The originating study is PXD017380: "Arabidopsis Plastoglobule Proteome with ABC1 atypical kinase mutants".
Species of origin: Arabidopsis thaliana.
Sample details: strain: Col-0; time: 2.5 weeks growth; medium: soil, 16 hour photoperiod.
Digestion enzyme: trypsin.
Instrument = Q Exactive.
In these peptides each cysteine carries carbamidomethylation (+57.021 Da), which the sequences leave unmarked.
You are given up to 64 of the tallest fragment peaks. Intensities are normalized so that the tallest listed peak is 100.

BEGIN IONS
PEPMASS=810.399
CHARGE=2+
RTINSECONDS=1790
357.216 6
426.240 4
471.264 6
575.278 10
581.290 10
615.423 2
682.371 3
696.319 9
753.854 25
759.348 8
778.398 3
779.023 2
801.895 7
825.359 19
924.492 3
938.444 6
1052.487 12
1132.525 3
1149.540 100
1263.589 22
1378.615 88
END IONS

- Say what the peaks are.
  y4 581.290; y5 696.319; y6 825.359; y7 938.444; y8 1052.487; y9 1149.540; y9++ 575.278; y10 1263.589; y11 1378.615; y12++ 753.854; b3 357.216; b4 471.264; b8 924.492; y9-NH3 1132.525; p-NH3++ 801.895

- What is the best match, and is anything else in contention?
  {"IKDNPNIEDCVFR": "firm, 99%"}

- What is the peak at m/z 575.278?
  Assignment for m/z 575.278: y9++, i.e. the last 9 residues (PNIEDCVFR), charge 2+.

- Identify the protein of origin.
  Peptidyl-prolyl cis-trans isomerase CYP38, chloroplastic (CYP38, Q9SSA5), residues 247 to 259 (not unique: other genes encoding it, 1).

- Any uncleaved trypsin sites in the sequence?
  Count: 1. Location: after K2.